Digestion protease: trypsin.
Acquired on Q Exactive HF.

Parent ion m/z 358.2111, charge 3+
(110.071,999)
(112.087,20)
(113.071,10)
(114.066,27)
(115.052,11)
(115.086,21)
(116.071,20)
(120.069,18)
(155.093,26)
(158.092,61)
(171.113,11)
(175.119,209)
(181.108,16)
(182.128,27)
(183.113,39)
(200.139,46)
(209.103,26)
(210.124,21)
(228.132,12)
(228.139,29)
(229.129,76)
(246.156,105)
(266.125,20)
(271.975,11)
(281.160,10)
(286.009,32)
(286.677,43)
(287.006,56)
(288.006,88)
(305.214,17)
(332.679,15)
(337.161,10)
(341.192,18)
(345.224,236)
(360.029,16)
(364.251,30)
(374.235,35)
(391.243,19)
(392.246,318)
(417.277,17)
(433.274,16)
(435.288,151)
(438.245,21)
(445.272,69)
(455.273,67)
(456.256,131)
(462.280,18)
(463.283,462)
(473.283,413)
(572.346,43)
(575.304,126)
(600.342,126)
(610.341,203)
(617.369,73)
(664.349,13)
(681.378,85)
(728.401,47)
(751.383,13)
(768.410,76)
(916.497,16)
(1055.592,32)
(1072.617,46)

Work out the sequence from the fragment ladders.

For the precursor at m/z 358.2111 in charge state 3+, the neutral mass is 1071.611 Da.

Series: y; read from: C-terminus; start: water plus a proton (19.018):
y1 175.119: +156.101 = R
y2 246.156: +71.037 = A
y3 345.224: +99.068 = V
y4 473.283: +128.059 = Q
y5 610.341: +137.058 = H
y6 681.378: +71.037 = A
From the last y ion to the whole peptide (MH+): 391.24 = S with the terminal +304.21

b-ion ladder, read starting at the N-terminus, from a single proton (1.007):
b1 392.246: +391.239 = S with the terminal +304.21
b2 463.283: +71.037 = A
b3 600.342: +137.059 = H
b4 728.401: +128.059 = Q
From: last b ion; to: whole peptide (MH+ - H2O); difference: 326.21 = residues left unassigned

Spectrum assigned to [+304.2071]-SAHQVAR (calc. 1071.611 Da).

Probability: 99%
Fragment matches:
110.071 → imm(H)
112.087 → imm(R-NH3)
158.092 → y1-NH3
171.113 → VA internal
175.119 → y1
181.108 → AH-CO internal
200.139 → QV-CO internal
209.103 → AH internal
228.132 → QV internal
229.129 → y2-NH3
246.156 → y2
266.125 → HQ internal
305.214 → tag ion
332.679 → y6-NH3^2+
337.161 → AHQ internal
341.192 → y6^2+
345.224 → y3
364.251 → a1
392.246 → b1
435.288 → a2
445.272 → b2-H2O
455.273 → y4-H2O
456.256 → y4-NH3
463.283 → b2
473.283 → y4
572.346 → a3
600.342 → b3
610.341 → y5
664.349 → y6-NH3
681.378 → y6
728.401 → b4
1072.617 → p